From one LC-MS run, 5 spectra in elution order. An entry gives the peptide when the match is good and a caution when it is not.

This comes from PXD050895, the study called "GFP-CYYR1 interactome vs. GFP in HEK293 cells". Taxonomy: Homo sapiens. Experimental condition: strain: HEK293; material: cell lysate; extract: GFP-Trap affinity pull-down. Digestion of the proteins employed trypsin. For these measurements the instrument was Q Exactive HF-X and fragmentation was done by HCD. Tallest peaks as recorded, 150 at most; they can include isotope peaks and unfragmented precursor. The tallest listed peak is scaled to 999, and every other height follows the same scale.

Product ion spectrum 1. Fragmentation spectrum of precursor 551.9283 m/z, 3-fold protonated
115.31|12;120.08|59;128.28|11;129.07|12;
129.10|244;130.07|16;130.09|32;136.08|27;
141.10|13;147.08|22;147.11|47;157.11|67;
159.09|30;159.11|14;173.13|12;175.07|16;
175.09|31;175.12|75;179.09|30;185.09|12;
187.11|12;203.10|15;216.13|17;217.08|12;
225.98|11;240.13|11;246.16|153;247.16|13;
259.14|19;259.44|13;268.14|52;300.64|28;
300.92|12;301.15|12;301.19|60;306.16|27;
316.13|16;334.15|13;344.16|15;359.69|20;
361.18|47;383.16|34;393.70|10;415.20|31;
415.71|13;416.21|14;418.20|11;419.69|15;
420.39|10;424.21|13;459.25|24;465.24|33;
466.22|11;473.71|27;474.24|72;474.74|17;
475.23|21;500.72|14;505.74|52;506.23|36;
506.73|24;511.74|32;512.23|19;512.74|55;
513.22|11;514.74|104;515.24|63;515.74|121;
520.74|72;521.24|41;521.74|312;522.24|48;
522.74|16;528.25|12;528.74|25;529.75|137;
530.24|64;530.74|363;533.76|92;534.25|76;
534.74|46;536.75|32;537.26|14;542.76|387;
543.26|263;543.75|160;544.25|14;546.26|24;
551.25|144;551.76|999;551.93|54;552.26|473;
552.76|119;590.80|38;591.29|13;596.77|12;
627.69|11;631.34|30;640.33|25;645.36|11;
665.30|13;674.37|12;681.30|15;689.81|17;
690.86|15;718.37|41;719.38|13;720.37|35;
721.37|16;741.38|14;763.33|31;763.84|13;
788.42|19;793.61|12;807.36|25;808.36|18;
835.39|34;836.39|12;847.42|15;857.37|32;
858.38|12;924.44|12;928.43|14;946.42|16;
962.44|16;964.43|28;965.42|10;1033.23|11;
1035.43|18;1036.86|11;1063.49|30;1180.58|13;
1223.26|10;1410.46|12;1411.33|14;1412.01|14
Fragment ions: imm. F 120.08, y1-18 129.10, y1-17 130.09, y1 147.11, imm. W 159.09, b2-17 259.14, y3 301.19, y7^2 359.69, y8-18^2 415.20, y4 416.21, y8^2 424.21, prec-17^3 546.26, prec^3 551.93, b4 591.29, y11^2 596.77, y6 631.34, y12-17^2 681.30, y12^2 689.81, y7 718.37, y13^2 763.33, b6 807.36, y8 847.42, y9 962.44, y10 1063.49
Hits:
* KFWETDESSKDGPK | 90%
Elemental formula: C73H108N18O26 | Bonds covered: 11 of 13 | Measured neutral mass: 1652.763 Da | Residues whose order the peaks leave open: S9-K10, G12-P13

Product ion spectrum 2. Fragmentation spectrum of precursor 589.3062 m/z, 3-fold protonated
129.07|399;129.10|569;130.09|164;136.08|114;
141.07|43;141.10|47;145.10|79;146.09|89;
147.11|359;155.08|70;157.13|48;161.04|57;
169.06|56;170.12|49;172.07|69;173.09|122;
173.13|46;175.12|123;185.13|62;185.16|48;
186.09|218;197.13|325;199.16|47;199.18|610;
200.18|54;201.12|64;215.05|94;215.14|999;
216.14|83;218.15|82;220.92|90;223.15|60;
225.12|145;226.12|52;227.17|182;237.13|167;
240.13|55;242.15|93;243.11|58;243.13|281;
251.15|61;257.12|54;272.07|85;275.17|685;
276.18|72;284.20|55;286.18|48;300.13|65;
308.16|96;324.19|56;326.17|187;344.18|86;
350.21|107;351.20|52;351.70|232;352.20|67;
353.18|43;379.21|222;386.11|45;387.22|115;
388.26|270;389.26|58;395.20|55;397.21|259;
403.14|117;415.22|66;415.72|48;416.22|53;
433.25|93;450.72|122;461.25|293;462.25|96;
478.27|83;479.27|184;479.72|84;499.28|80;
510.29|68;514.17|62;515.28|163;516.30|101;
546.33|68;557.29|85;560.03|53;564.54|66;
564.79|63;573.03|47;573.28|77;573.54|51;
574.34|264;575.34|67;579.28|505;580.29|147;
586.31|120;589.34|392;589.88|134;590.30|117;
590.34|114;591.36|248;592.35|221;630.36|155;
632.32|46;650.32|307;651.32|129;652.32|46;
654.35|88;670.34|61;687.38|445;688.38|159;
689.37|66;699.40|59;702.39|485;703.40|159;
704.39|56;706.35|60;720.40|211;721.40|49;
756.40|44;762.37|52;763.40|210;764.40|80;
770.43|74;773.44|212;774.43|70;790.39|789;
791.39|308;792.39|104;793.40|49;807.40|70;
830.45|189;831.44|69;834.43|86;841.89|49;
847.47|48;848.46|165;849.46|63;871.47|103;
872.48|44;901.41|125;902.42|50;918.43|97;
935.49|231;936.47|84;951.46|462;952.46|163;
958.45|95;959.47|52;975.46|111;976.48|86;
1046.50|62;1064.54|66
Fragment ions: int(AG) 129.07, y1-18 129.10, y1-17 130.09, y1 147.11, int(CG) 161.04, int(GN) 172.07, int(GQ) 186.09, y2-17 201.12, a2 215.14, a2+i 216.14, y2 218.15, int(HI-28) 223.15, b2-18 225.12, int(VH) 237.13, b4^2 240.13, int(IQ) 242.15, int(NQ) 243.11, b2 243.13, int(HI) 251.15, int(QAG) 257.12, y3 275.17, y3+i 276.18, int(GNQ) 300.13, b3-18 324.19, int(IVH) 350.21, b6-18^2 351.70, b6-17^2 352.20, int(HIQ) 379.21, b7-18^2 387.22, y4 388.26, y4+i 389.26, int(QCGN) 403.14, b8-18^2 415.72, b4-18 461.25, int(VHIQ) 478.27, b4 479.27, y10-17^2 479.72, y5-17 499.28, b5-18 574.34, b5-18+i 575.34, y6 630.36, y7-17 670.34, y7 687.38, y7+i 688.38, b6-18 702.39, b6-18+i 703.40, b6 720.40, b6+i 721.40, b7-18 773.44, y8 790.39, y8+i 791.39, y8+2i 792.39, b8-18 830.45, b8-17 831.44, b8 848.46, b8+i 849.46, y9 918.43, y10-17 958.45, y10 975.46, y11 1046.50
Hits:
* EIVHIQAGQCGNQIGAK | 50%
* EIVHLQAGQCGNQIGAK | 50%
Measured neutral mass: 1764.897 Da
Likely co-fragmented peptide: EITALAPSTM[Oxidation]K, charge 2, m/z 589.31; its peaks: b3 344.18, y3 395.20, b4 415.22, y5 579.28, y6 650.32, y7 763.40, y9 935.49

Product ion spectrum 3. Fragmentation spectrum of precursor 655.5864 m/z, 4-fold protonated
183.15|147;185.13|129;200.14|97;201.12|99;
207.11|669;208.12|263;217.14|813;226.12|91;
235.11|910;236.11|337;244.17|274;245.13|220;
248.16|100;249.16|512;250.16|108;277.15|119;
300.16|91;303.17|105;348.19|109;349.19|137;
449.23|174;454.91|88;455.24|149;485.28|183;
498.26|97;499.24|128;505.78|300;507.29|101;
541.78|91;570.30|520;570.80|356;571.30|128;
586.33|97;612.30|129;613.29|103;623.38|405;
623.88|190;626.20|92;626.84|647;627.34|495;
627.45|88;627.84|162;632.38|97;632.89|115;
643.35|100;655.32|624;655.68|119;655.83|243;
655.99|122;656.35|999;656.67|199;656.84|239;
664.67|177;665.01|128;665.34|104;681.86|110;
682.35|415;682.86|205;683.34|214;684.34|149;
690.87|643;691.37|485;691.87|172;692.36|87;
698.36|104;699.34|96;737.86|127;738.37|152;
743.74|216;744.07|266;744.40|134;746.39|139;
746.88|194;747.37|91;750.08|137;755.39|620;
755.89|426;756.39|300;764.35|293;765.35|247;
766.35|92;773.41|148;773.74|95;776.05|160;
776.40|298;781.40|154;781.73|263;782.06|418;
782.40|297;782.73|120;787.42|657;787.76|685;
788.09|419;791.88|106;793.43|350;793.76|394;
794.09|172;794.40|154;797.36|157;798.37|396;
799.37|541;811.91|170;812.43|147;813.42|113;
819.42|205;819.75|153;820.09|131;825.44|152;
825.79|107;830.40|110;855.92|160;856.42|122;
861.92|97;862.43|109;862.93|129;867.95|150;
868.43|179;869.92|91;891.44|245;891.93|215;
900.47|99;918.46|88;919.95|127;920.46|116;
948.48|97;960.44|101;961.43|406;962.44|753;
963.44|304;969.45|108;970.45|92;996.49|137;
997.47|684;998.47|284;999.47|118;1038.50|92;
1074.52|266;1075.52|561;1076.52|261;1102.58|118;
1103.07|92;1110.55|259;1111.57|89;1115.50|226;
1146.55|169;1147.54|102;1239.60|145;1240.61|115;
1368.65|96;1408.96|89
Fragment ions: a2 249.16, a2+i 250.16, b2 277.15, y7^2 449.23, b8^2 499.24, y8^2 505.78, y9^2 570.30, y9^2+i 570.80, y9^2+2i 571.30, y10^2 626.84, y10^2+i 627.34, y10^2+2i 627.84, y11-18^2 681.86, y11-17^2 682.35, y11-17^2+i 682.86, b11^2 684.34, y11^2 690.87, y11^2+i 691.37, y11^2+2i 691.87, y12-18^2 746.39, y12-17^2 746.88, y12-17^2+i 747.37, y12^2 755.39, y12^2+i 755.89, y12^2+2i 756.39, b6 781.40, y19^3 781.73, y19^3+i 782.06, y19^3+2i 782.40, y19^3+3i 782.73, y20^3 819.42, y20^3+i 819.75, y20^3+2i 820.09, y14-17^2 867.95, b7 868.43, b8 997.47, b8+i 998.47, b8+2i 999.47, b9 1110.55, b9+i 1111.57, b10 1239.60
Hits:
* YLNRFSSELEQIELHNSIRDR | 99%
Elemental formula: C113H179N35O37 | Bonds covered: 11 of 20 | Measured neutral mass: 2618.316 Da | Residues whose order the peaks leave open: N3-S6, H15-R21

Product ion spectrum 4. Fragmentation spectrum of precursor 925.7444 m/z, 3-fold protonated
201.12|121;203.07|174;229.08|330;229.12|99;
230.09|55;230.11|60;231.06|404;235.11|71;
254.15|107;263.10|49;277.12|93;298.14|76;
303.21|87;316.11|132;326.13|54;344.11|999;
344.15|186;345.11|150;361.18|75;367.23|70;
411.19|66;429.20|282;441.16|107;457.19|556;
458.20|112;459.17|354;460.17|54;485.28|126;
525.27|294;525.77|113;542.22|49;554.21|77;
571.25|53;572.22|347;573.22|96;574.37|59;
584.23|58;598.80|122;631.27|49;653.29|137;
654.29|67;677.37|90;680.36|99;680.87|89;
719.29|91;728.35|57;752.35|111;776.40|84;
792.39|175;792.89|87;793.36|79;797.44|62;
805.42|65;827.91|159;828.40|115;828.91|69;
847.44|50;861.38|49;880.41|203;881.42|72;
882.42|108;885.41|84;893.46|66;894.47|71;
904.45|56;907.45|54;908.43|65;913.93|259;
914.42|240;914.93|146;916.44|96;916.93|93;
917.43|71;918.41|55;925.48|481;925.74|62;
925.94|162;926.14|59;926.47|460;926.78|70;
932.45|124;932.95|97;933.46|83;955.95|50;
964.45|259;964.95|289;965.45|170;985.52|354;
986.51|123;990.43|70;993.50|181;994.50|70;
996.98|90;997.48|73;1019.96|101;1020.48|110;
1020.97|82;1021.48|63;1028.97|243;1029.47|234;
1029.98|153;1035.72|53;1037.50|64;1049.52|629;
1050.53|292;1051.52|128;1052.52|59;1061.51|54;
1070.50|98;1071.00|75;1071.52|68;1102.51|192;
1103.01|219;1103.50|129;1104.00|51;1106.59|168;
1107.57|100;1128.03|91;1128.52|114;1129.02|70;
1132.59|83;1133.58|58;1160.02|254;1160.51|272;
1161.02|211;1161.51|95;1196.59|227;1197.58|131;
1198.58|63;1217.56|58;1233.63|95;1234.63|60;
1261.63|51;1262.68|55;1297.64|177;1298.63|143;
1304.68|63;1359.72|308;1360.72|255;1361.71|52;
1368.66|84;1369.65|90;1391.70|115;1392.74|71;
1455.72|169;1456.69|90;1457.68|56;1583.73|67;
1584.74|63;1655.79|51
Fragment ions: int(DL-28) 201.12, int(DD-28) 203.07, b2 229.08, int(DL) 229.12, b2+i 230.09, int(ASA) 230.11, int(DD) 231.06, int(DF-28) 235.11, int(DF) 263.10, int(FE) 277.12, y2 303.21, a3 316.11, b3 344.11, int(DDL) 344.15, a4 429.20, b4 457.19, b4+i 458.20, int(DDLD) 459.17, int(DDLD)+i 460.17, y9^2 525.27, y9^2+i 525.77, b5-18 554.21, b5 572.22, b5+i 573.22, y5 574.37, y10^2 598.80, y6 677.37, b6 719.29, y13^2 728.35, y15^2 792.39, y15^2+i 792.89, y7 805.42, y16^2 827.91, y16^2+i 828.40, y16^2+2i 828.91, y17^2 885.41, y18^2 913.93, y18^2+i 914.42, y18^2+2i 914.93, y19^2 964.45, y19^2+i 964.95, y19^2+2i 965.45, y9-64 985.52, y9-64+i 986.51, y20-64^2 996.98, y20-64^2+i 997.48, y20-18^2 1019.96, y20^2 1028.97, y20^2+i 1029.47, y20^2+2i 1029.98, y9 1049.52, y9+i 1050.53, y21^2 1102.51, y21^2+i 1103.01, y21^2+2i 1103.50, y21^2+3i 1104.00, y10-64 1132.59, y22^2 1160.02, y10 1196.59, y10+i 1197.58, y10+2i 1198.58, y11 1297.64, y12-64 1304.68, y12 1368.66, y13-64 1391.70, y13 1455.72
Hits:
* [Acetyl]-ADDLDFETGDAGASATFPM[Oxidation]QCSALRK | 99%
Elemental formula: C116H179N31O44S2 | Bonds covered: 19 of 25 | Measured neutral mass: 2774.211 Da | Residues whose order the peaks leave open: A1-D2, G12-A13, P18-M19, S22-L24, R25-K26

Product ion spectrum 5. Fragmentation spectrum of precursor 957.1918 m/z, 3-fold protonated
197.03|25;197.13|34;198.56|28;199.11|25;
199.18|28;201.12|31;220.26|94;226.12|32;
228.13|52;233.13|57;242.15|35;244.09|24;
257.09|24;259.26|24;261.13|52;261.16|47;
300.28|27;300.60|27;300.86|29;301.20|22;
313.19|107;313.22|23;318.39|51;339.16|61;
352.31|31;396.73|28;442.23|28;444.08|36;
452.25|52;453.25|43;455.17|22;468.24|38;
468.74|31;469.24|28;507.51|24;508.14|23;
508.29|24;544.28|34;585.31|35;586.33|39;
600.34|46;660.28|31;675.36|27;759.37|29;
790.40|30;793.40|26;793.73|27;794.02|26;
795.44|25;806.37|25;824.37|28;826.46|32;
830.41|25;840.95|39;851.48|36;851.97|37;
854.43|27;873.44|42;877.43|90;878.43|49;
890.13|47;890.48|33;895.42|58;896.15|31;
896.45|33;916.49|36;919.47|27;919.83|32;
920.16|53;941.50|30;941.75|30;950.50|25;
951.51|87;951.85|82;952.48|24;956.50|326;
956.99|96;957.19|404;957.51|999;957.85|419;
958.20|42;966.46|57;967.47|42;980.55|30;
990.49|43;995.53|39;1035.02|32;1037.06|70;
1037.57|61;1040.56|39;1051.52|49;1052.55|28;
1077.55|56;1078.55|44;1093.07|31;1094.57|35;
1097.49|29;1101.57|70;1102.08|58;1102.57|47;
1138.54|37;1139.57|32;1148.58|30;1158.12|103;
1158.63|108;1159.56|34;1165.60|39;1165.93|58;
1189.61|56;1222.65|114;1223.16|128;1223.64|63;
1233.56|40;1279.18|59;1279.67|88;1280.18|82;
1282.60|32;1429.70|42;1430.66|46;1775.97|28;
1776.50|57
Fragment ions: b3 313.19, int(AQLE) 442.23, y7 790.40, y15^2 851.48, y8 877.43, y8+i 878.43, prec-17^3 951.51, prec^3 957.19, prec^3+i 957.51, prec^3+2i 957.85, y9 990.49, y18^2 1037.06, b18^2 1040.56, y10 1077.55, y10+i 1078.55, y19-17^2 1093.07, y19^2 1101.57, y20^2 1158.12, y20^2+i 1158.63, y21^2 1222.65, y22^2 1279.18, y22^2+i 1279.67, y22^2+2i 1280.18, b15-17 1775.97
Hits:
* LAQLELENKELRELLSISSESLQAR | 90%
Elemental formula: C123H213N35O43 | Bonds covered: 10 of 24 | Measured neutral mass: 2868.554 Da | Residues whose order the peaks leave open: L1-Q3, N8-E10, L11-L15, S19-R25